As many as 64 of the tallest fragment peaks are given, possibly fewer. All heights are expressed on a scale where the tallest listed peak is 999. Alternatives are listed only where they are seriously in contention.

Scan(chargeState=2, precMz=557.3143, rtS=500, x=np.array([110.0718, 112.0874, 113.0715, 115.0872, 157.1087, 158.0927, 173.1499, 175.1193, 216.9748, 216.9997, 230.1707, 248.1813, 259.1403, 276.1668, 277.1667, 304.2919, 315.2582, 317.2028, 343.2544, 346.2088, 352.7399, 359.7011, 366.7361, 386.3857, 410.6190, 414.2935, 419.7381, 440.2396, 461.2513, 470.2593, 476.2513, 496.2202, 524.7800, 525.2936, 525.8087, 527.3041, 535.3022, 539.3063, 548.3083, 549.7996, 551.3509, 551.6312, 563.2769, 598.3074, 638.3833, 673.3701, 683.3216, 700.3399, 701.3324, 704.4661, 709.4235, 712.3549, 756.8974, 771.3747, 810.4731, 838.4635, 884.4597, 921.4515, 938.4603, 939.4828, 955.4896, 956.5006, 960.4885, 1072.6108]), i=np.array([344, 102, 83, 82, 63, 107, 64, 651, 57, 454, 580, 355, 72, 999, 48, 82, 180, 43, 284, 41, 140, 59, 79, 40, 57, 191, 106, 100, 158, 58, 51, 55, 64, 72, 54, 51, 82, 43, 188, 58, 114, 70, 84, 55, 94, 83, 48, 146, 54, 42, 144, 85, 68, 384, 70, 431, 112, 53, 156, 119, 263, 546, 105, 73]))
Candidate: (tmt)-IAHSAETR, probability 0.99
Mods: a TMT 6/10/11-plex tag on the N-terminus; Molecular formula: C44[13C]4H81N14[15N]O15; Monoisotopic mass: 1112.6141 Da; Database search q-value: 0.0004; Measured neutral mass: 1112.614 Da; Residues the ladder does not order: none
Marked peaks: y1 (175.1193), y2 (276.1668), y4 (476.2513), y5 (563.2769), y6 (700.3399), y7 (771.3747), b1 (343.2544), b2 (414.2935), b3 (551.3509), b4 (638.3833), b5 (709.4235), b6 (838.4635), b6²⁺ (419.7381), b7²⁺ (470.2593), y1-H2O (157.1087), y1-NH3 (158.0927), y2-NH3 (259.1403), b5-H2O²⁺ (346.2088), b7-H2O²⁺ (461.2513), a1 (315.2582), a6 (810.4731), parent-H2O²⁺ (548.3083), immonium H (110.0718), immonium R-NH3 (112.0874), intact tag (230.1707)

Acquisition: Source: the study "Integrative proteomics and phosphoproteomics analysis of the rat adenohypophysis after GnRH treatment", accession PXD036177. Organism: Rattus norvegicus. Conditions of this sample: material: adenohypophysis; multiplexed conditions: negative control and GnRH (gonadorelin) treated. Digest: trypsin. These are HCD spectra acquired on Q Exactive HF.